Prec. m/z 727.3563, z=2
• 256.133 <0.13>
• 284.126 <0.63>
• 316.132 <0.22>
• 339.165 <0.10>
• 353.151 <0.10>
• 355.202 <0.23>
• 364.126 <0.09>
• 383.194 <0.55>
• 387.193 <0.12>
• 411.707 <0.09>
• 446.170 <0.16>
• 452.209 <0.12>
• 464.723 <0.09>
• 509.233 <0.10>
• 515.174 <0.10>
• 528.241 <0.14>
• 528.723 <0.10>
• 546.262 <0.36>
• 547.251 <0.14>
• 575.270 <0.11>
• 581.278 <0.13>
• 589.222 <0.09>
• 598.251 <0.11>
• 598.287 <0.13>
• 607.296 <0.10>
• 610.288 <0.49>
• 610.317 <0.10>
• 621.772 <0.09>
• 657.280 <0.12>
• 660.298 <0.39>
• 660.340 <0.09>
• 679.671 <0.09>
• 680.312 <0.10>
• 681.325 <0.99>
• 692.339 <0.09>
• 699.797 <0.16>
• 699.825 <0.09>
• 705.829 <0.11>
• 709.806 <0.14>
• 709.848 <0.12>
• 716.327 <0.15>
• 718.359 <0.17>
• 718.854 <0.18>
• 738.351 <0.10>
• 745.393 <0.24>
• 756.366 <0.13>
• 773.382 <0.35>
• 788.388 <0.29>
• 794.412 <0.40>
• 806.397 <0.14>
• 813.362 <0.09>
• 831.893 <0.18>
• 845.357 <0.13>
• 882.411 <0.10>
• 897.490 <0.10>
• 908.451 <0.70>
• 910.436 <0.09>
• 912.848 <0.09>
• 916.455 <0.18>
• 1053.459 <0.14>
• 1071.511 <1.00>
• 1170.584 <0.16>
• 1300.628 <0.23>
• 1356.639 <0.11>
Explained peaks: 509.233 is y4; 610.288 is y5 +T; 681.325 is y6 +A; 794.412 is y7 +L; 908.451 is y8 +N; 1071.511 is y9 +Y; 1170.584 is y10 +V; 1356.639 is y12 +GE; 284.126 is b3 +PGE; 383.194 is b4 +V; 546.262 is b5 +Y; 660.298 is b6 +N; 773.382 is b7 +L; 528.241 is b5-H2O; 756.366 is b7-NH3; 256.133 is a3; 745.393 is a7; 718.359 is precursor-H2O(2+); 718.854 is precursor-NH3(2+)
Proposed sequence: PGEVYNLATC[Propionamide]STK (99%)
Monoisotopic mass: 1452.6919 Da | Mass error: +4.2 ppm | Explained intensity: 56% | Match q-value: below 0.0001 | Protein match: Neuronal pentraxin-1 (NPTX1, Q15818) | Protein positions: 388-400 | Taxon: Homo sapiens | Precursor neutral mass: 1452.698 Da | Peptide ends: one end was not made by the enzyme | Order taken from the database: G2-E3, C10-K13

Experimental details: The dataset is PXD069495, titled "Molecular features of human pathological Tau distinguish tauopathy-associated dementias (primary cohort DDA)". This one is from Homo sapiens. Sample details: material: cerebral cortex; clinical group: chronic traumatic encephalopathy; extract: sarkosyl-insoluble fraction. Peptides were produced with trypsin as the protease. For these measurements the instrument was timsTOF Pro.